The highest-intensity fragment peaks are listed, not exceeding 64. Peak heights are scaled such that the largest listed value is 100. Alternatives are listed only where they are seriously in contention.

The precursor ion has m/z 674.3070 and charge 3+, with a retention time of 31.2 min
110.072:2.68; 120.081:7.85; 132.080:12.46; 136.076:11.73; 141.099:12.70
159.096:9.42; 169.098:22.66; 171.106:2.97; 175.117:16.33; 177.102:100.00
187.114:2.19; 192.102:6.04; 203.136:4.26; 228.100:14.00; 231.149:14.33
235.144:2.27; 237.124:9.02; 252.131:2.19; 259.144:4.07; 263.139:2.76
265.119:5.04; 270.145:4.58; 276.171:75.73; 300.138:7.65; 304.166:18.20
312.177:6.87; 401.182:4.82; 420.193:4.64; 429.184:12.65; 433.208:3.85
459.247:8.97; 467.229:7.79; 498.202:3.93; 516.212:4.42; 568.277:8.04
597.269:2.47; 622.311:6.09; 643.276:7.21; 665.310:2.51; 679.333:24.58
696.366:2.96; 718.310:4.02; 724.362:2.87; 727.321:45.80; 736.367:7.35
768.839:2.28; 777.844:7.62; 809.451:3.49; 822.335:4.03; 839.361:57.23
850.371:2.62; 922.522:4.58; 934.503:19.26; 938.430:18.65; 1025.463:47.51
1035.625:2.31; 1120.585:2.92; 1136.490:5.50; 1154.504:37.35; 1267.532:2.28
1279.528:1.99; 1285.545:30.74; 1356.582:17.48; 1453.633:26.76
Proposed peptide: (+57.02)-FVYTPAMESVC(+57.02)GYFHR 70%
Assignments:
a1+	177.102
a2+	276.171
y6+	839.361
y8+	1025.463
y12++	727.321
y9+	1154.504
y10+	1285.545
y12+	1453.633
y5+	679.333
int PA	169.098
y7+	938.430
b2+	304.166
y11+	1356.582
y1+	175.117
immonium Y	136.076
int YT-CO	237.124
y3+	459.247
b4+	568.277
immonium F	120.081
b3+	467.229
int PAM	300.138
y13++	777.844
b6+	736.367
y10++	643.276
y2+	312.177
y4+	622.311
y9-H2O+	1136.490
int YT	265.119
int TPAM	401.182
int TPA	270.145
int PAMES	516.212
y6-NH3+	822.335
y12-H2O++	718.310
int YTPA	433.208
int VY	263.139
immonium H	110.072
y14-H2O++	850.371
y10-H2O+	1267.532
y13-H2O++	768.839
int VY-CO	235.144

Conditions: Material from Homo sapiens was analysed. The proteins were cleaved with trypsin. Analysis was carried out on Orbitrap Exploris 480.